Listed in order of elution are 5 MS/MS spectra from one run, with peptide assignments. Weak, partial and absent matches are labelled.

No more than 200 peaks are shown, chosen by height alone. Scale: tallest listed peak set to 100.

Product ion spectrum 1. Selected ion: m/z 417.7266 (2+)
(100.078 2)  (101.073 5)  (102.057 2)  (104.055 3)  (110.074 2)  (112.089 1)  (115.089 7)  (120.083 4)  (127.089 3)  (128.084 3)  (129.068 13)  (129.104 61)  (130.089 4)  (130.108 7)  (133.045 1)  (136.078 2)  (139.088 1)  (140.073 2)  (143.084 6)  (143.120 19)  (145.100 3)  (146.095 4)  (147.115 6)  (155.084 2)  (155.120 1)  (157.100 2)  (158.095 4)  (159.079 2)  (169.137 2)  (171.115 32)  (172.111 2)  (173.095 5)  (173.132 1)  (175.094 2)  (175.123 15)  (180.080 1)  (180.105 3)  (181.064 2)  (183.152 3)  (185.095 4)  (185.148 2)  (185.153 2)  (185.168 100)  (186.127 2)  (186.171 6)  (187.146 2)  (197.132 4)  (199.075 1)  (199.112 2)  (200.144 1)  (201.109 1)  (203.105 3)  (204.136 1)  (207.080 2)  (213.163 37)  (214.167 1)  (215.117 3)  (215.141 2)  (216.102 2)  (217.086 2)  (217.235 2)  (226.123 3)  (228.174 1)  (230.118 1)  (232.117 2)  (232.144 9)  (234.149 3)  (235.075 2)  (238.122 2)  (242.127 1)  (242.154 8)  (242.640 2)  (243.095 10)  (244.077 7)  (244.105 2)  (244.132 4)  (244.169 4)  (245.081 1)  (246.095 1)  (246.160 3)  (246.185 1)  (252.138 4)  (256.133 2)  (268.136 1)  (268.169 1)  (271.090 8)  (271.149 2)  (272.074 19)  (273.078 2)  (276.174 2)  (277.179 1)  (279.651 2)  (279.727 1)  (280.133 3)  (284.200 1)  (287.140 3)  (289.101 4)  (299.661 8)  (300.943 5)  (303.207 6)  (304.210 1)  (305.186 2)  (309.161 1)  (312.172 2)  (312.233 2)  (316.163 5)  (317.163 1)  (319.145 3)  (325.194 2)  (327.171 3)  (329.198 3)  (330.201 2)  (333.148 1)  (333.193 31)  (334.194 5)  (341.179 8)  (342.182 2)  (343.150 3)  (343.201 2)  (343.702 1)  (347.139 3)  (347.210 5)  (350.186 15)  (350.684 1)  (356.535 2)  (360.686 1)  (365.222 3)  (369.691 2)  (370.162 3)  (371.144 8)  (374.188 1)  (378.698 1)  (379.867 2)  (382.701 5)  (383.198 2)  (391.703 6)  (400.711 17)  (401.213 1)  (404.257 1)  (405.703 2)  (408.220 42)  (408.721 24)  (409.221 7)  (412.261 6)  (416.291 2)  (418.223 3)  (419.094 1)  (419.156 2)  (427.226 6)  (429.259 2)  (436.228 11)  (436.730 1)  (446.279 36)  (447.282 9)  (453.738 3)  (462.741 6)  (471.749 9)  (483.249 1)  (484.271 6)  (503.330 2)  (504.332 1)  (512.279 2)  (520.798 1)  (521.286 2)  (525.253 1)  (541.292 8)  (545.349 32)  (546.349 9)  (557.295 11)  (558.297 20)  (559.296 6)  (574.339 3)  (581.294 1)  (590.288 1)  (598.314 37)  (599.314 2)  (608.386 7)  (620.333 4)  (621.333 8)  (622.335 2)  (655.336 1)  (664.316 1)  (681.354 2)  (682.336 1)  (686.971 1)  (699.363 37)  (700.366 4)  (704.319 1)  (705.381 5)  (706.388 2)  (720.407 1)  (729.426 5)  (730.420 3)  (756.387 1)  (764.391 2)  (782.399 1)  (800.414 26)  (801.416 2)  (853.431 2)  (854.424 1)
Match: QC[Carbamidomethyl]VITGR isolated at M+1
Certainty: almost certain
Theoretical neutral mass: 832.4225 Da
Explained intensity: 25%
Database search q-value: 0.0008
Protein match: Large ribosomal subunit protein bL28 (rpmB, A0A1D2KXN7)
Species: Brochothrix thermosphacta
Peak assignments:
408.220  prec-18^2+
446.279  y4
545.349  y5
333.193  y3
408.721  prec-18^2+ M+1
272.074  b2-17
175.123  y1
232.144  y2
546.349  y5 M+1
447.282  y4 M+1
371.144  b3-17
271.090  b2-18
409.221  prec-18^2+ M+2
316.163  y3-17
101.073  a1
334.194  y3 M+1
705.381  y6
158.095  y1-17
289.101  b2
215.117  y2-17
370.162  b3-18
273.078  b2-17 M+1
706.388  y6 M+1
112.089  imm. R-17
133.045  imm. C(cam)
483.249  b4-18

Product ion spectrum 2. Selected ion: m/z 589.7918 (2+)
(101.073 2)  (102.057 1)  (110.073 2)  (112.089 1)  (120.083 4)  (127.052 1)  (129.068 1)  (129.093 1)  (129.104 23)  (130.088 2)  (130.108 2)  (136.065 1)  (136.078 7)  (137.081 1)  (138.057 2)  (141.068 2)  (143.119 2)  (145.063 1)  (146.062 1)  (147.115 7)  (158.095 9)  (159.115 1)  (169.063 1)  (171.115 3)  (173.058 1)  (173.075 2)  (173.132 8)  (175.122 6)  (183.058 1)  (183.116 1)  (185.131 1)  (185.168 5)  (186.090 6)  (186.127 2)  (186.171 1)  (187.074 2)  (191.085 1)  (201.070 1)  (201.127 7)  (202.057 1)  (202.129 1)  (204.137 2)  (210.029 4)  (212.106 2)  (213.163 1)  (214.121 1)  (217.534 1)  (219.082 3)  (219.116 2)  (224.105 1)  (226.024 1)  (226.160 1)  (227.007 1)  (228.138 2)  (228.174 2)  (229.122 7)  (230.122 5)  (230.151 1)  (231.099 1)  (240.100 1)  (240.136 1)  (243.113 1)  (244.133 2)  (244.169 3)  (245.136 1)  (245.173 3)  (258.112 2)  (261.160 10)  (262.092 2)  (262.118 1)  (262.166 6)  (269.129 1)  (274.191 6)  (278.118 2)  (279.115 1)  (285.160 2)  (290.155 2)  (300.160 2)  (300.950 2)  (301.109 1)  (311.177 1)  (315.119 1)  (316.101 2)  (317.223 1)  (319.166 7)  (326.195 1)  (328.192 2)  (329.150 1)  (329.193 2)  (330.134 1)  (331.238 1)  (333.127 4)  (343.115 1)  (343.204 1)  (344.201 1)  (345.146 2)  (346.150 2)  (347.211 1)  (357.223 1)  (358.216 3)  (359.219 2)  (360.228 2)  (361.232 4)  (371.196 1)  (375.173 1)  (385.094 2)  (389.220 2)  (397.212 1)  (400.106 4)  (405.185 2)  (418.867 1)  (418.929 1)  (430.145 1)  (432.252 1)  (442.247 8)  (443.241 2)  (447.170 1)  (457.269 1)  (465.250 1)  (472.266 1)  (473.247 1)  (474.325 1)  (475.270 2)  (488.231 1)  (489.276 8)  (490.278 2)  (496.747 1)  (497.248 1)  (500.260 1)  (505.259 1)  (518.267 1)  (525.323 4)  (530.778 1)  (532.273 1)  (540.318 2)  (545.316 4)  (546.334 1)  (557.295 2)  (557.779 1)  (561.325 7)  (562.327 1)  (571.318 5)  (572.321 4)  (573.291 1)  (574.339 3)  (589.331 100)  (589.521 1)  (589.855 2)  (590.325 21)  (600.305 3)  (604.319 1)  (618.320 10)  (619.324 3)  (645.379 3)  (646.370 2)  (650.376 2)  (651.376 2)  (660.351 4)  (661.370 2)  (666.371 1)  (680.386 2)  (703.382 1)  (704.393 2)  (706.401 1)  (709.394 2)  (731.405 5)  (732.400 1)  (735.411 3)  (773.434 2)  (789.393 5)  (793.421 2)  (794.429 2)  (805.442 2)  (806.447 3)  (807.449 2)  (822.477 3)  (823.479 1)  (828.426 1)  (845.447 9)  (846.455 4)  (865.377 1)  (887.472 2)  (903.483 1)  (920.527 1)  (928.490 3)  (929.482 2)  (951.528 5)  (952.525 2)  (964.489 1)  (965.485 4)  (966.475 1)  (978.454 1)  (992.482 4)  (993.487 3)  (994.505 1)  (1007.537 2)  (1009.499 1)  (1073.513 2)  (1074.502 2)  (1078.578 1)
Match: NAM[Oxidation]NIEGLGDK isolated at M+1
Certainty: almost certain
Theoretical neutral mass: 1176.5445 Da
Explained intensity: 22%
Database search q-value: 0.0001
Protein match: DNA ligase (ligA, A0A1D2LXL3)
Species: Brochothrix thermosphacta
Peak assignments:
129.104  y1-18
618.320  y6
845.447  y8
158.095  a2
489.276  y5
147.115  y1
319.166  y3
186.090  b2
731.405  y7
846.455  y8 M+1
992.482  y9
333.127  b3
928.490  y9-64
619.324  y6 M+1
993.487  y9 M+1
600.305  y6-18
244.133  y2-18
130.108  y1-18 M+1
316.101  b3-17
490.278  y5 M+1
130.088  y1-17
228.138  internal-GLG
300.160  internal-IEG
269.129  b3-64
497.248  y9^2+ M+1
432.252  y4
430.145  b4-17
488.231  y9-17^2+
828.426  y8-17
315.119  b3-18
447.170  b4
102.057  imm. E
496.747  y9^2+
532.273  y10^2+
375.173  internal-M[Oxidation]NI
169.063  b2-17

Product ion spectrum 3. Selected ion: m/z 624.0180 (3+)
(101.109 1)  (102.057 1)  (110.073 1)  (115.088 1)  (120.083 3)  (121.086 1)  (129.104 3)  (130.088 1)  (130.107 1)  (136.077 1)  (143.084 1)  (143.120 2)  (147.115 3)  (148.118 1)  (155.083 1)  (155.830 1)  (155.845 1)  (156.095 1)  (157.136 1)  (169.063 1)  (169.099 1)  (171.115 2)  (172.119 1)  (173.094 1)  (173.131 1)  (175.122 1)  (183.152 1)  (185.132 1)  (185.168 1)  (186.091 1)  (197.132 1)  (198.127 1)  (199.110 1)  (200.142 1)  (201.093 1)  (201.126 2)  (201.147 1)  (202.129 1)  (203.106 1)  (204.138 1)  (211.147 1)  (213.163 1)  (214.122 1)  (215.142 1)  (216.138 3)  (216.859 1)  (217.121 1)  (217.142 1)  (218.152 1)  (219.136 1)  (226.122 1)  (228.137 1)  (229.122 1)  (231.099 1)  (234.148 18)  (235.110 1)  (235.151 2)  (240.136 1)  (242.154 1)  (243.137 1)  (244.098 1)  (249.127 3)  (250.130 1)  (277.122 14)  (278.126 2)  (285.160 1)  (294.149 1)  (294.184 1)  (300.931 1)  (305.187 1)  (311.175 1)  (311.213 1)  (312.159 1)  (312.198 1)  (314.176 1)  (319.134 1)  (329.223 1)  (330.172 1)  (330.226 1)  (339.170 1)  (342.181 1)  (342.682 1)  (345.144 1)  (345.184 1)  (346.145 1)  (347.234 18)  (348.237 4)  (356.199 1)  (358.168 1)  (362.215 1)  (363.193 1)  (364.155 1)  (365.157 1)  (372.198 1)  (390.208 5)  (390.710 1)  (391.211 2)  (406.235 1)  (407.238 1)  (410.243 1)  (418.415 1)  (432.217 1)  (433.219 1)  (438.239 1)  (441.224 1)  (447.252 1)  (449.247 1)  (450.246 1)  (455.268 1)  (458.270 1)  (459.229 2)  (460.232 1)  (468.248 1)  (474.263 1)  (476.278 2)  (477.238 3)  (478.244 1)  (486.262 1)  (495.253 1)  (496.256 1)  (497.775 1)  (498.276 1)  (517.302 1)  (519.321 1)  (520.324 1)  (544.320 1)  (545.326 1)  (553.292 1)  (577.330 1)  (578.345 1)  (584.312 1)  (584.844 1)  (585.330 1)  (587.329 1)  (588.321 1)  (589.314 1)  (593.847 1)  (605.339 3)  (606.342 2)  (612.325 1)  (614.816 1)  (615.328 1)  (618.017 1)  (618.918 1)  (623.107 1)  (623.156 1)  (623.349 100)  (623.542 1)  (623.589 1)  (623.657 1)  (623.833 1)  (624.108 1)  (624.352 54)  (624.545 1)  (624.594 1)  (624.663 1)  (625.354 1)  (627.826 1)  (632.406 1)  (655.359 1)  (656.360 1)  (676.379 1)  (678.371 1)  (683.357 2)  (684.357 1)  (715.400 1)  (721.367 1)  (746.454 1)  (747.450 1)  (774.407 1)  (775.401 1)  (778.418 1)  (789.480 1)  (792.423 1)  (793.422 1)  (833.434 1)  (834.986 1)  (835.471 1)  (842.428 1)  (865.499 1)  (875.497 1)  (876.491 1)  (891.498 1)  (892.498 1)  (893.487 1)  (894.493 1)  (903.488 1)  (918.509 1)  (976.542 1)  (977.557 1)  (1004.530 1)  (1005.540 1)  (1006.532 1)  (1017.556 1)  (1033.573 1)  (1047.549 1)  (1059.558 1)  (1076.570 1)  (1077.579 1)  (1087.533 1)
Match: AETRPGAPITENIITSAK isolated at M+1
Certainty: highly likely
Theoretical neutral mass: 1868.0003 Da
Explained intensity: 6%
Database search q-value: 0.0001
Peak assignments:
147.115  y1
129.104  y1-18
201.126  y2-17
683.357  b7
130.088  y1-17
976.542  y9
519.321  y5
746.454  y7
406.235  y4
684.357  b7 M+1
875.497  y8
102.057  imm. E
305.187  y3
201.093  b2
520.324  y5 M+1
173.094  a2
632.406  y6
655.359  a7
200.142  y2-18
342.181  b7^2+
148.118  y1 M+1
593.847  y11^2+
130.107  y1-18 M+1
497.775  b10^2+
834.986  y16^2+
218.152  y2
447.252  b9^2+
584.844  y11-18^2+
585.330  y11-17^2+
498.276  b10^2+ M+1
101.109  imm. K
202.129  y2-17 M+1
553.292  b11-18^2+
407.238  y4 M+1
612.325  b6
342.682  b7^2+ M+1
656.360  a7 M+1

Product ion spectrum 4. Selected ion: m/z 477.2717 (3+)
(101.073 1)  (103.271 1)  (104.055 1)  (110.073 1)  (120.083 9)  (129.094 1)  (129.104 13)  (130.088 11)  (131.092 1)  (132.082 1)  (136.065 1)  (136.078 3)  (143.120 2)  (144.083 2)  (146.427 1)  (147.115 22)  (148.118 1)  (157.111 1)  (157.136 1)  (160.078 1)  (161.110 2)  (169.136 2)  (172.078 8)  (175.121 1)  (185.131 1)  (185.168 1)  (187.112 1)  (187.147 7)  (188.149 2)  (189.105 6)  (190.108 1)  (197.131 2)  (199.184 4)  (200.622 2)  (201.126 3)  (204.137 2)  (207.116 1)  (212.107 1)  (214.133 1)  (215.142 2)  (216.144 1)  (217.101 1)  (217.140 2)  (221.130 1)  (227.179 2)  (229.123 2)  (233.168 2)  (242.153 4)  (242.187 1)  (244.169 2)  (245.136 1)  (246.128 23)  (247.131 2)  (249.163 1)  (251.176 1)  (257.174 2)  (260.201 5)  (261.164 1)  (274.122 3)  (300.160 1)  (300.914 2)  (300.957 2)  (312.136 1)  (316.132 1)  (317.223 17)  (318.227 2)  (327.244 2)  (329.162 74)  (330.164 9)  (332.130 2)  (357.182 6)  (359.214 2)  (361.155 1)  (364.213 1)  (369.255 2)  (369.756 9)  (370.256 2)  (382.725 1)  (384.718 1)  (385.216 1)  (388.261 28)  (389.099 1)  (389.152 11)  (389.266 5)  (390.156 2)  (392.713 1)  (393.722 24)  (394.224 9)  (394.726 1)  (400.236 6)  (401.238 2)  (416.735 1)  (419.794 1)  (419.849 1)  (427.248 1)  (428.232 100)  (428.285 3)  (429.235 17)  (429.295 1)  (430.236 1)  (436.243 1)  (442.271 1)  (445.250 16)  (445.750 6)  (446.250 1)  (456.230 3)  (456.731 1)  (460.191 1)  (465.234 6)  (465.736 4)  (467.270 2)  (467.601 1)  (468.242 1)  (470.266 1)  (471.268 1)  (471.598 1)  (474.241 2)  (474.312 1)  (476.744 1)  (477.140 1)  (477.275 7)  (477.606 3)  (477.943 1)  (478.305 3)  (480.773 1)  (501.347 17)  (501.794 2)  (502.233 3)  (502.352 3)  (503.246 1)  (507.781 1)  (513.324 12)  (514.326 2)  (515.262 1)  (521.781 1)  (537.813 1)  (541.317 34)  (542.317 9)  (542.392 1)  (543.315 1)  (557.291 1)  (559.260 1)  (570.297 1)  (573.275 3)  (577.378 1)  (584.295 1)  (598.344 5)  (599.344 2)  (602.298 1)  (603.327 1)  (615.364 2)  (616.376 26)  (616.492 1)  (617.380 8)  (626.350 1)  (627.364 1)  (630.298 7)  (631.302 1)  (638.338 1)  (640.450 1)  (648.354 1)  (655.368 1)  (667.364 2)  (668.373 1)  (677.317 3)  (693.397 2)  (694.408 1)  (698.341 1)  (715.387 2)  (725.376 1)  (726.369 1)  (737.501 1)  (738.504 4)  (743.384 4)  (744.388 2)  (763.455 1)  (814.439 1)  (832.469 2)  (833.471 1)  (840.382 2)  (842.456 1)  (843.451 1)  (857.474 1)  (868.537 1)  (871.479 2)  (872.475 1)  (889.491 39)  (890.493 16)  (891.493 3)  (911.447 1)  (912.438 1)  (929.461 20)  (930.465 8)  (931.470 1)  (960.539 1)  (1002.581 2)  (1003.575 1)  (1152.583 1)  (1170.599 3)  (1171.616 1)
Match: RGDVLGS[Dehydrated]FDIAGIK
Certainty: highly likely
Theoretical neutral mass: 1428.7725 Da
Explained intensity: 73%
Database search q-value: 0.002
Peak assignments:
428.232  b4
329.162  b3
889.491  y9
541.317  b5
388.261  y4
616.376  y6
147.115  y1
929.461  b9
501.347  y5
429.235  b4 M+1
317.223  y3
445.250  y9^2+
890.493  y9 M+1
129.104  y1-18
513.324  a5
130.088  y1-17
389.152  internal-GS[Dehydrated]FD
120.083  imm. F
330.164  b3 M+1
542.317  b5 M+1
930.465  b9 M+1
617.380  y6 M+1
477.275  prec^3+
465.234  b9^2+
400.236  a4
189.105  internal-S[Dehydrated]F-28
445.750  y9^2+ M+1
357.182  internal-DIAG
260.201  y2
598.344  b6
389.266  y4 M+1
242.153  internal-IAG
465.736  b9^2+ M+1
201.126  internal-DI-28
502.352  y5 M+1
1170.599  b12
274.122  internal-GS[Dehydrated]F
891.493  y9 M+2
456.230  b9-18^2+
477.606  prec^3+ M+1
667.364  b7
871.479  y9-18
514.326  a5 M+1
1002.581  y10
318.227  y3 M+1
501.794  y10^2+
332.130  internal-S[Dehydrated]FD
832.469  y8
401.238  a4 M+1
599.344  b6 M+1
390.156  internal-GS[Dehydrated]FD M+1
229.123  internal-DI
217.101  internal-S[Dehydrated]F
185.131  internal-IA
446.250  y9^2+ M+2
157.136  internal-IA-28
430.236  b4 M+2
872.475  y9-18 M+1
471.268  prec-18^3+
931.470  b9 M+2
251.176  y5^2+
148.118  y1 M+1
477.943  prec^3+ M+2
814.439  b8
312.136  b3-17
911.447  b9-18
912.438  b9-17
214.133  b2
557.291  b11^2+
436.243  y9-18^2+
131.092  y1-17 M+1
416.735  y8^2+
300.160  internal-DIA
456.731  b9-18^2+ M+1
668.373  b7 M+1
190.108  internal-S[Dehydrated]F-28 M+1
833.471  y8 M+1
521.781  b10^2+
385.216  internal-GDVL

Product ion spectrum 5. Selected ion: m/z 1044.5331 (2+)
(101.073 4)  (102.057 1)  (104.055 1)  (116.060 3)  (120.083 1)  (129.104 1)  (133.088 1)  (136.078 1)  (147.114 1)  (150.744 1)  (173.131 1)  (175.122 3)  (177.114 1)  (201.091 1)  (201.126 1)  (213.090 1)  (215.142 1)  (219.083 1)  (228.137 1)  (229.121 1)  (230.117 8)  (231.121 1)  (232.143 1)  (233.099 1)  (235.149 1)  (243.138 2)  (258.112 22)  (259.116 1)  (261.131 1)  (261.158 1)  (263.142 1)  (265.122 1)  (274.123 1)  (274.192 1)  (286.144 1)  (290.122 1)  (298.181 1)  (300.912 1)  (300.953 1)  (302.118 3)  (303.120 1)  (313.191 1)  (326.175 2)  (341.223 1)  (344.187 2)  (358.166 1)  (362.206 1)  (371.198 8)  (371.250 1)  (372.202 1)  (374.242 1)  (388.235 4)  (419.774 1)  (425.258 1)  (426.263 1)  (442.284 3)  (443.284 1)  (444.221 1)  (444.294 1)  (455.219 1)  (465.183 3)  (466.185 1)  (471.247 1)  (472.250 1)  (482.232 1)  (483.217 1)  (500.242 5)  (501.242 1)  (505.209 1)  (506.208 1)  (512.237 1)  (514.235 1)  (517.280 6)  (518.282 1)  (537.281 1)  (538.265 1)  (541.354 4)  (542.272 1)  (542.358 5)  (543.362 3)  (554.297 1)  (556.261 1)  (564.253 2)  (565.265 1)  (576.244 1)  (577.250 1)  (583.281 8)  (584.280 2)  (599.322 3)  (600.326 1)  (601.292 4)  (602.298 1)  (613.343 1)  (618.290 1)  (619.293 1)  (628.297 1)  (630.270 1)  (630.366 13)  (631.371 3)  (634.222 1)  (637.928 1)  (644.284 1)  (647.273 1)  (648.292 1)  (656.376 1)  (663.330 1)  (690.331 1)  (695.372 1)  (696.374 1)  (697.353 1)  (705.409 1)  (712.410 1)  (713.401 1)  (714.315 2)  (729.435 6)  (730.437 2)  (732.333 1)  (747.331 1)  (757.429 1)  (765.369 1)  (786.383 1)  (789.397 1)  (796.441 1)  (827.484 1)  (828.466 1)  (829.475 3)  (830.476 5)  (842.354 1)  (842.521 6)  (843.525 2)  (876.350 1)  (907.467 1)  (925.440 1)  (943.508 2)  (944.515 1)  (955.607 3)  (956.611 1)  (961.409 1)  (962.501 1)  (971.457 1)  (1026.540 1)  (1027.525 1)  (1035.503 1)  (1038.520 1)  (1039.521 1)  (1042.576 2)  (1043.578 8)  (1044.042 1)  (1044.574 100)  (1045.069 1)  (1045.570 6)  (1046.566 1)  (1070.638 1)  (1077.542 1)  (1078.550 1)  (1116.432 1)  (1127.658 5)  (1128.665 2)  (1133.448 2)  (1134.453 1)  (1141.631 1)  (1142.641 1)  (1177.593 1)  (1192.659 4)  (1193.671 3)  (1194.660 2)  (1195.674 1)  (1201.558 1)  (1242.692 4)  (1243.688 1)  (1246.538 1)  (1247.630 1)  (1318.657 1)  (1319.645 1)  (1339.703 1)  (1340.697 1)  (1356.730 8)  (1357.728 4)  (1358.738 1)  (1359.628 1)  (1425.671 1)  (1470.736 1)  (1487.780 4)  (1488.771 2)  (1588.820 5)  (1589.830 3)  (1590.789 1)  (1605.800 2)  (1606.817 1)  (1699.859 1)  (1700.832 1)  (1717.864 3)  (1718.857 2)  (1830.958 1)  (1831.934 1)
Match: [Carbamidomethyl]-AEIETMNDGDILVLENVR
Certainty: more likely than not
Peak assignments:
258.112  b2
630.366  y5
371.198  b3
1356.730  y12
583.281  b5-18
230.117  a2
729.435  y6
842.521  y7
517.280  y4
500.242  b4
1588.820  y14
1127.658  y10
101.073  a1
601.292  b5
1357.728  y12 M+1
1487.780  y13
1242.692  y11
388.235  y3
955.607  y8
1589.830  y14 M+1
175.122  y1
1717.864  y15
631.371  y5 M+1
1488.771  y13 M+1
1718.857  y15 M+1
243.138  internal-EI
326.175  internal-IET-18
1128.665  y10 M+1
344.187  internal-IET
1133.448  b10
584.280  b5-18 M+1
843.525  y7 M+1
730.437  y6 M+1
259.116  b2 M+1
1339.703  y12-17
1243.688  y11 M+1
501.242  b4 M+1
1358.738  y12 M+2
1070.638  y9
602.298  b5 M+1
274.192  y2
961.409  b8
215.142  internal-EI-28
201.126  internal-DI-28
1699.859  y15-18
956.611  y8 M+1
372.202  b3 M+1
233.099  internal-TM
1830.958  y16
229.121  internal-DI
472.250  a4
1700.832  b15
518.282  y4 M+1
102.057  imm. E
104.055  imm. M
613.343  y5-17
1116.432  b10-17
1246.538  b11
732.333  b6
1134.453  b10 M+1
1340.697  y12-17 M+1
1359.628  b12
712.410  y6-17
231.121  a2 M+1
482.232  b4-18
1470.736  y13-17
286.144  internal-GDI
907.467  y16-17^2+

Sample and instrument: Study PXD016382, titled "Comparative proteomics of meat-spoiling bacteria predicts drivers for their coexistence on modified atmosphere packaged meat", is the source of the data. Sample conditions: material: bacterial cells; medium: meat simulation medium; time: exponential growth phase. Proteolysis: trypsin. The peptide ions were fragmented by HCD; the mass spectrometer was Q Exactive HF-X.